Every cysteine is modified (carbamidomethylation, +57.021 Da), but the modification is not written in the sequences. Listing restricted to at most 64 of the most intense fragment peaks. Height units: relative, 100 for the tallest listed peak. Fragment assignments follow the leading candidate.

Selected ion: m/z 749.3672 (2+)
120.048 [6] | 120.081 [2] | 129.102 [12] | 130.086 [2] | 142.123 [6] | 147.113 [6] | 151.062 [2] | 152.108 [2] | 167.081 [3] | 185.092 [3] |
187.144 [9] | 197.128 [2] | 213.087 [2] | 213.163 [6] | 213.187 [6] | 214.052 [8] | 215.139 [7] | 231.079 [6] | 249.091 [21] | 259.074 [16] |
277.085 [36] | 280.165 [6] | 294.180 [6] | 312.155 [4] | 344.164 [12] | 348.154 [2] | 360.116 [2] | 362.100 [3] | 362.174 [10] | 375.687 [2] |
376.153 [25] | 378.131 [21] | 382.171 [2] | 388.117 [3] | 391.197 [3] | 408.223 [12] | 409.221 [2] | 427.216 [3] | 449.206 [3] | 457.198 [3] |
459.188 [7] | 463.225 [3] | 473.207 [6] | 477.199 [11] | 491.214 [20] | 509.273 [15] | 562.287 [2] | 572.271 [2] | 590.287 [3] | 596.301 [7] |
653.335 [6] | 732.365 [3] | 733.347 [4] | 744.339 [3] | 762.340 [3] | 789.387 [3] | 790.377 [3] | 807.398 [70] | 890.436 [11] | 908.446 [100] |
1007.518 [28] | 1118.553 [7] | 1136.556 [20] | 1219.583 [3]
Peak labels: immonium F = 120.081, y1-H2O = 129.102, y1-NH3 = 130.086, y1 = 147.113, a2 = 187.144, b2-H2O = 197.128, b2 = 215.139, int(TM[Oxidation]-H2O) = 231.079, int(TM[Oxidation]) = 249.091, int(M[Oxidation]E-H2O) = 259.074, int(M[Oxidation]E) = 277.085, y2 = 294.180, b3-H2O = 344.164, b3 = 362.174, int(M[Oxidation]EV) = 376.153, int(TM[Oxidation]E) = 378.131, y3-NH3 = 391.197, y3 = 408.223, b4-CH4SO = 427.216, b4-H2O = 473.207, int(TM[Oxidation]EV) = 477.199, b4 = 491.214, y4 = 509.273, a5 = 562.287, b5-H2O = 572.271, b5 = 590.287, y5 = 596.301, y7-H2O = 732.365, y7-NH3 = 733.347, y8-H2O = 789.387, y8-NH3 = 790.377, y8 = 807.398, y9-H2O = 890.436, y9 = 908.446, y10 = 1007.518, y11-H2O = 1118.553, y11 = 1136.556
Candidates:
  LTM[Oxidation]EVTGPGSTNFK (confidence 99%)
PTMs: oxidation on M3
Molecular formula: C64H104N16O23S
Precursor error: +1.2 ppm
Backbone bonds with an ion: 10 of 13
Source protein: VWFA domain-containing protein (DPMN_143807, A0A9D4JKC9)
Residues: 532-545
Observed mass: 1496.720 Da
Order taken from the database: L1-T2, G7-G9

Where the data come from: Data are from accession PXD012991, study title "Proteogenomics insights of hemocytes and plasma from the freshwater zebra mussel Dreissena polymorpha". Sample from Dreissena polymorpha. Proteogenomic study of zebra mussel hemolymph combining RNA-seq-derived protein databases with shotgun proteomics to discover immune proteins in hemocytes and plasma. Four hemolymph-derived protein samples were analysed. Digested with trypsin. The measurements were made on Q Exactive.